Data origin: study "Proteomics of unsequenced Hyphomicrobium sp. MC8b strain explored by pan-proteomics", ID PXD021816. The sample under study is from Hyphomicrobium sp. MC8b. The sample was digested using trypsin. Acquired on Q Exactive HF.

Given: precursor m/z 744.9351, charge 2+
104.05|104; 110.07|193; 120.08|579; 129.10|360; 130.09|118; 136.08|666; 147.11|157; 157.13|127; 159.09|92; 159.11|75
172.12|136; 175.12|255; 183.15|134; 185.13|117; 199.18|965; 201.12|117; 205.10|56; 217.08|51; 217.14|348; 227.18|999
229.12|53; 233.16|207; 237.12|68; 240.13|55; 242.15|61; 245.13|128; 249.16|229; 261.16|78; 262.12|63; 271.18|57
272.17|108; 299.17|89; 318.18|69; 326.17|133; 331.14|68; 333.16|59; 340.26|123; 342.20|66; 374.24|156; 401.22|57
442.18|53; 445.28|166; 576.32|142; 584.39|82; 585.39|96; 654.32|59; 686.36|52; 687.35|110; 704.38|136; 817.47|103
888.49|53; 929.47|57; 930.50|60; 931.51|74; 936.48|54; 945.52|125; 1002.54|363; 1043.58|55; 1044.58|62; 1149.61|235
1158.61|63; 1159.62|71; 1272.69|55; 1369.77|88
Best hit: LLLFGGAIQMAGAVK
Confidence: 0.99
Alternatives: -
Modifications: none
Mass error: +1.5 ppm
Explained intensity: 60%
Observed mass: 1487.856 Da
Residues the ladder does not order: G12-V14
Labelled peaks: 227.18 is b2, 199.18 is a2, 120.08 is immonium F, 1002.54 is y11, 129.10 is y1-H2O, 1149.61 is y12, 233.16 is internal LF-CO, 445.28 is y5, 147.11 is y1, 374.24 is y4, 576.32 is y6, 704.38 is y7, 157.13 is internal AI-CO, 945.52 is y10, 340.26 is b3, 130.09 is y1-NH3, 185.13 is internal AI, 687.35 is y7-NH3, 104.05 is immonium M, 817.47 is y8, 299.17 is internal GGAI, 261.16 is internal LF, 318.18 is internal LFG, 331.14 is internal QMA, 262.12 is internal FGG, 242.15 is internal IQ, 333.16 is internal FGGA, 205.10 is internal FG, 888.49 is y9